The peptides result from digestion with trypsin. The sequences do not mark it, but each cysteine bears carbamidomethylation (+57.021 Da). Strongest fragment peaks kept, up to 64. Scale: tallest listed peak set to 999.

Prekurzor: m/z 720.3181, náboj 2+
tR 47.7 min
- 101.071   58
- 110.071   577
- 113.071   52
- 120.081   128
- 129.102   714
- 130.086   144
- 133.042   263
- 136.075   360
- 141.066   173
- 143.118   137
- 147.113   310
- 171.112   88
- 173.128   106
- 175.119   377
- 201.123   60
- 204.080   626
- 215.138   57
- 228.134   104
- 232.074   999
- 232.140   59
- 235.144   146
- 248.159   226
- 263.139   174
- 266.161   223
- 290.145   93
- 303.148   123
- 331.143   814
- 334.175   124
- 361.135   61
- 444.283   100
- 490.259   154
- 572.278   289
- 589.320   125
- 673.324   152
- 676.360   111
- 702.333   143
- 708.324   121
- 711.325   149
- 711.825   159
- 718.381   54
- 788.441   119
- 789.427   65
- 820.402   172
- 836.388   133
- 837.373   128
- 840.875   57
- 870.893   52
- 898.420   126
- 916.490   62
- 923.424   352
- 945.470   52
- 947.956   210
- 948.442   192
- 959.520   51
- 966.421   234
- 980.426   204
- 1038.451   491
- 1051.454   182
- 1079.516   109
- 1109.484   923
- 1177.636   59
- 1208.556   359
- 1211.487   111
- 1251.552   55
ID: CAVADSCSVSLDR [99%]
Mods: only the fixed ones
Chemical formula: C55H94N18O23S2
Precursor error: +2.5 ppm
Matched intensity: 46%
Bonds covered: 9 of 12
Observed mass: 1438.622 Da
Residues whose order the peaks leave open: C1-A2, S8-V9, S10-L11
Peak annotations:
133.042,a1
143.118,internal AV-CO
171.112,internal AV
173.128,internal SL-CO
175.119,y1
201.123,internal SL
204.080,a2
232.074,b2
290.145,y2
303.148,a3
331.143,b3
490.259,y4
676.360,y6
836.388,y7
923.424,y8
1038.451,y9
1109.484,y10
1208.556,y11